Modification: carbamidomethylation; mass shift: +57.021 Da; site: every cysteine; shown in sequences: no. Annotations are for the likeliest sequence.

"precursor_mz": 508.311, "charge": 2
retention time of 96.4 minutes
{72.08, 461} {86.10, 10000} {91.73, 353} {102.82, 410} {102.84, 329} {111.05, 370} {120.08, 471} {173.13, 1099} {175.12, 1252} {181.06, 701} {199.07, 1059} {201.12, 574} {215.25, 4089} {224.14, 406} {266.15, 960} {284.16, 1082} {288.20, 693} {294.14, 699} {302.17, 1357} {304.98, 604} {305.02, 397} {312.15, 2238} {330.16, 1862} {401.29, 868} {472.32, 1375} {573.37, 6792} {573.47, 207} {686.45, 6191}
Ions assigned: 175.12 = y1 +R | 288.20 = y2 +L | 401.29 = y3 +I | 472.32 = y4 +A | 573.37 = y5 +T | 686.45 = y6 +I | 330.16 = b3 +[+42.0106]-SSI | 199.07 = b2-H2O | 312.15 = b3-H2O | 302.17 = a3 | 173.13 = internal SI-CO | 201.12 = internal SI | 86.10 = immonium L/I
Candidate: [+42.0106]-SSIITAILR
Estimated probability: 0.99
Not ruled out: n/a
Mods: acetylation on the N-terminus
Explained intensity: 75%
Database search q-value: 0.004
Measured neutral mass: 1014.607 Da

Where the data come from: Enzyme: trypsin. Recorded with HCD fragmentation (instrument: Q Exactive HF-X).